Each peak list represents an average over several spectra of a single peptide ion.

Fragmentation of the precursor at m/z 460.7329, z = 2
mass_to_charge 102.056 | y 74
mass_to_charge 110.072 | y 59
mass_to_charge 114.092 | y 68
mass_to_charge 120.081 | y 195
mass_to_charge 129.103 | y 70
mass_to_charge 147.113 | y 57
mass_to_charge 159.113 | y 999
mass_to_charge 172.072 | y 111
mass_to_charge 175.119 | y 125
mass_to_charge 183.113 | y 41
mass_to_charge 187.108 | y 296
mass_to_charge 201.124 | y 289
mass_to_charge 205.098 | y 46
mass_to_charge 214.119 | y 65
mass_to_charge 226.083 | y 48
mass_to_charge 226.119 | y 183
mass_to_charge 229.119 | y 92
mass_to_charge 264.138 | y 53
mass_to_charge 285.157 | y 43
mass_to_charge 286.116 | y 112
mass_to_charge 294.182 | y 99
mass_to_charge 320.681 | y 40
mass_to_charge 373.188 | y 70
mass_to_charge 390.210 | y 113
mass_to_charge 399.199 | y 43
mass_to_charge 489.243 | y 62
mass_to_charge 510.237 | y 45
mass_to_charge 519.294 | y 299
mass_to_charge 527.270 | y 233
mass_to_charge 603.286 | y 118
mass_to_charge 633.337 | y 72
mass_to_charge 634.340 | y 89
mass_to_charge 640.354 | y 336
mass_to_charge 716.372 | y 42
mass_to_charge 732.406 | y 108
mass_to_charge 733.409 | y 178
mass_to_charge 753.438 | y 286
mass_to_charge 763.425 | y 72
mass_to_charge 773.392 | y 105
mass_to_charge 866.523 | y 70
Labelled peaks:
ion	m/z
immonium F	120.081
y1	175.119
b2	205.098
y4	489.243
y5	603.286
y6	716.372
y7	773.392
What it could be:
- FGLNAQDR (very likely, 90%)
PTMs: none; Chemical formula: C39H61N13O13; Share of listed intensity explained: 13%; Order not shown by the fragments: A5-D7

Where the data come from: The sample is from Escherichia coli. Fragment ions were generated by HCD.